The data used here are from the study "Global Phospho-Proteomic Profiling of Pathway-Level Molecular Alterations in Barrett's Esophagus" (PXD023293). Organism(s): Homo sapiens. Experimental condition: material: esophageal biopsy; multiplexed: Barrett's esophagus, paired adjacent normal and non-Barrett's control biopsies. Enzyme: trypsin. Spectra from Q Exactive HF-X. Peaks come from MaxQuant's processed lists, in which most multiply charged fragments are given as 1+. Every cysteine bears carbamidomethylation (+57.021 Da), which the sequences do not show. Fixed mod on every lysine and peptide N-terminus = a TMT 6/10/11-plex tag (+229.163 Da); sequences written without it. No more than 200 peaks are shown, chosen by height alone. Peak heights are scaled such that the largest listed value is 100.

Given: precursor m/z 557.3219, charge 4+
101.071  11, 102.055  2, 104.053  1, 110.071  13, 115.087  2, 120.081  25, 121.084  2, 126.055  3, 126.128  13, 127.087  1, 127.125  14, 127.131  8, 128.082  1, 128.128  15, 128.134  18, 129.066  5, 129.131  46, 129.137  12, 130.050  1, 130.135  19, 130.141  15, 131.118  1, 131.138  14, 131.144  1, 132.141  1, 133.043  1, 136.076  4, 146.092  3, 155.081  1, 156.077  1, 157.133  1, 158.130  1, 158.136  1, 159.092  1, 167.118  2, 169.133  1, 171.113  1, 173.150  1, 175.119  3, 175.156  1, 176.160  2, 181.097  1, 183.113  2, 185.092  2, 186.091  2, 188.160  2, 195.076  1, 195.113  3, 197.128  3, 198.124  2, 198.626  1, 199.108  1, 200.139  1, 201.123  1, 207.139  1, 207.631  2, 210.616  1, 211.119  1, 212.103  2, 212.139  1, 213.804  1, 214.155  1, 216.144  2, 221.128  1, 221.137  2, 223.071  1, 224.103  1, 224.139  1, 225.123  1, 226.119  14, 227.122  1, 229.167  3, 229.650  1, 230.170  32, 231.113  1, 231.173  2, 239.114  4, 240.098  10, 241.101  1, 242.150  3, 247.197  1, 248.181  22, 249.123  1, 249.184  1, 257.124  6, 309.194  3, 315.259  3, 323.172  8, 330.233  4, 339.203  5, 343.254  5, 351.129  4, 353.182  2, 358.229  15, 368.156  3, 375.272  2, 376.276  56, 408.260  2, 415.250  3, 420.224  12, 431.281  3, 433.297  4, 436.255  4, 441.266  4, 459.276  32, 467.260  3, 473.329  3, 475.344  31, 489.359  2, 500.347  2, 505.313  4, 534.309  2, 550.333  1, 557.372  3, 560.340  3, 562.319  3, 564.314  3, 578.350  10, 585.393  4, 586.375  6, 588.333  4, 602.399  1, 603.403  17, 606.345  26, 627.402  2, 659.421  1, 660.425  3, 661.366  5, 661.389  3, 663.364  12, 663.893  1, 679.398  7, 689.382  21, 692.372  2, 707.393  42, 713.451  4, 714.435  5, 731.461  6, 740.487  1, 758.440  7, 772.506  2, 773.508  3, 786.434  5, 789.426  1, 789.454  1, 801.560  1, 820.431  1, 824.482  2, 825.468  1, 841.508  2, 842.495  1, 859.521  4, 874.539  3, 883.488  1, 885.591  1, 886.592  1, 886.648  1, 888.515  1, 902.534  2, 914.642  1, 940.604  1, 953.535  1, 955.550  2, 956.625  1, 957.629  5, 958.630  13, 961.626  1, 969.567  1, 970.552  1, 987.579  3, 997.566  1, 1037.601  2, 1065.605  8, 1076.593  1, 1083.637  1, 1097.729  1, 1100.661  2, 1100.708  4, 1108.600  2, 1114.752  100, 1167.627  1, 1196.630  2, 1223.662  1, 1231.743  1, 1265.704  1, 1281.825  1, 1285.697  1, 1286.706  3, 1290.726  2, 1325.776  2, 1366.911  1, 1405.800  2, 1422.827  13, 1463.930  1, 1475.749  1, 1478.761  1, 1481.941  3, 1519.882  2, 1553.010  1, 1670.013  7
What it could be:
* QTFTPPPQLQQQQVK | near certain, 99%
Modified residues: only the fixed ones | Elemental formula: C95[13C]8H166N24[15N]2O28 | Share of listed intensity explained: 62% | Neutral mass: 2225.258 Da | Order not fixed by the main ion series: P7-Q8
Fragment assignments:
376.276,y1 +K
475.344,y2 +V
603.403,y3 +Q
731.461,y4 +Q
859.521,y5 +Q
987.579,y6 +Q
1100.661,y7 +L
1325.776,y9 +PQ
1422.827,y10 +P
1519.882,y11 +P
358.229,b1 +Q
459.276,b2 +T
606.345,b3 +F
707.393,b4 +T
585.393,y3-H2O
586.375,y3-NH3
713.451,y4-H2O
714.435,y4-NH3
842.495,y5-NH3
970.552,y6-NH3
1083.637,y7-NH3
1405.800,y10-NH3
441.266,b2-H2O
588.333,b3-H2O
689.382,b4-H2O
786.434,b5-H2O
883.488,b6-H2O
1108.600,b8-H2O
330.233,a1
431.281,a2
578.350,a3
679.398,a4
167.118,int(PP-CO)
171.113,int(TP-CO)
181.097,int(TP-H2O)
195.113,int(PP)
198.124,int(PQ-CO)
199.108,int(TP)
214.155,int(QL-CO)
221.128,int(TF-CO)
226.119,int(PQ)
231.113,int(TF-H2O)
242.150,int(QL)
249.123,int(TF)
257.124,int(QQ)
323.172,int(PPQ)
339.203,int(PQL)
420.224,int(PPPQ)
436.255,int(PPQL)
467.260,int(PQLQ)
564.314,int(PPQLQ)
661.366,int(PPPQLQ)
692.372,int(PPQLQQ)
101.071,immonium Q
120.081,immonium F
230.170,intact tag
126.128,reporter
127.125,reporter
127.131,reporter
128.128,reporter
128.134,reporter
129.131,reporter
129.137,reporter
130.135,reporter
130.141,reporter
131.138,reporter
131.144,reporter
121.084,immonium F+i
132.141,reporter+i
227.122,int(PQ)+i
231.173,intact tag+i